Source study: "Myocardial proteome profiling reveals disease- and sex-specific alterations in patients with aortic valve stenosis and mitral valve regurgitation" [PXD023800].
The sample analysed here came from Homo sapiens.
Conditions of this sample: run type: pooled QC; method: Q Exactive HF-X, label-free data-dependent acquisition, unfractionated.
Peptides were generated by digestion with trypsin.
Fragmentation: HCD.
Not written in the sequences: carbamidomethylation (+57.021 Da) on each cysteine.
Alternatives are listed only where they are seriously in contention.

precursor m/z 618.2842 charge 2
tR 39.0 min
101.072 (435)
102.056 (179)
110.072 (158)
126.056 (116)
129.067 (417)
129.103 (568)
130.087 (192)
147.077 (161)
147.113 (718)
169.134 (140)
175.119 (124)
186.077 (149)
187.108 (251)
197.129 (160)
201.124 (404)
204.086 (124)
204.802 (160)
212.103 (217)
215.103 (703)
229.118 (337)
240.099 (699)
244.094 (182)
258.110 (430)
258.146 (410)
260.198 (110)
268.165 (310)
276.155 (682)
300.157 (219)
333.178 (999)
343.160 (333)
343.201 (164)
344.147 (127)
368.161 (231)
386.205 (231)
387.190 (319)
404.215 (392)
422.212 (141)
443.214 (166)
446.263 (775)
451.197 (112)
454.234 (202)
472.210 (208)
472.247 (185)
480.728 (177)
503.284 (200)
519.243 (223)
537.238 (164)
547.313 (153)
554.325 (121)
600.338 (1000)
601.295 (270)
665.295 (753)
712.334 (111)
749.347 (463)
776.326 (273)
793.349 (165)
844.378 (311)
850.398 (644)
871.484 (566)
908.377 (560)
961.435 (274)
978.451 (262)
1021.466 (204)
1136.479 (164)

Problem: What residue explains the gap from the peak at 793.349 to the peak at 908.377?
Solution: The gap amounts to 115.028; the matching residue is aspartate (D) at residue mass 115.027.

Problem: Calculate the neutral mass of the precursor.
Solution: From (m/z − 1.00728) × 2 we get 1234.554 Da.

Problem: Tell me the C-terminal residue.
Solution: K = lysine.

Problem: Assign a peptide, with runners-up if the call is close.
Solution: VDIDQGADM[Oxidation]QK [firm, 99%]

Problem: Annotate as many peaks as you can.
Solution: {"101.07": "imm(Q)", "129.10": "y1-H2O", "130.09": "y1-NH3", "147.11": "y1", "187.11": "a2", "215.10": "b2", "244.09": "internal-GAD", "258.15": "y2-NH3", "344.15": "internal-DID", "422.21": "y3", "443.21": "b4", "537.24": "y4", "601.30": "y6-CH4SO", "665.30": "y6", "776.33": "y7-NH3", "793.35": "y7", "844.38": "y8-CH4SO", "908.38": "y8", "1021.47": "y9", "1136.48": "y10"}